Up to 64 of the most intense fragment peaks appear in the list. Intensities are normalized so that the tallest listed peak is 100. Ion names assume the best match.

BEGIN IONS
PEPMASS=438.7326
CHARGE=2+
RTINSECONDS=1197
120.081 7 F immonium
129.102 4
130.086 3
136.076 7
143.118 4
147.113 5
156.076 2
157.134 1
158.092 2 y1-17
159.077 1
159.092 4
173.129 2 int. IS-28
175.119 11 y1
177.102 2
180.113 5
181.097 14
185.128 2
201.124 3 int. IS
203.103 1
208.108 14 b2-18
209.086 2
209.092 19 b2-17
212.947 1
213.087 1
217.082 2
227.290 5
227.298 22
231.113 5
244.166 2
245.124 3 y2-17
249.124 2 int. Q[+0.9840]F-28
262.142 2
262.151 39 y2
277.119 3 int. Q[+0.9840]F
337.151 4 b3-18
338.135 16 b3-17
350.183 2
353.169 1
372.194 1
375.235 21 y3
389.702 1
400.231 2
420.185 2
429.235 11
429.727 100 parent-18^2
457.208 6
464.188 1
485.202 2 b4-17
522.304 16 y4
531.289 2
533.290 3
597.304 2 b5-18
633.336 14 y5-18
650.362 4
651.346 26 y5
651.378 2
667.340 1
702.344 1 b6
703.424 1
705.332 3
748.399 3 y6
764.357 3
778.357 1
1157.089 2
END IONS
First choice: QPQ[+0.9840]FISR (confident, 98%)
Formula: C39H61N11O12
Monoisotopic mass: 875.4501 Da
Precursor mass error: +0.6 ppm
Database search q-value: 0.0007
Order taken from the database: none

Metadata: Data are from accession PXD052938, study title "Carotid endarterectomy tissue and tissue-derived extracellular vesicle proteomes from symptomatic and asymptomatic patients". Material from Homo sapiens was analysed. Digestion was done with trypsin. The mass spectrometer used was Orbitrap Exploris 480, with HCD as the fragmentation method.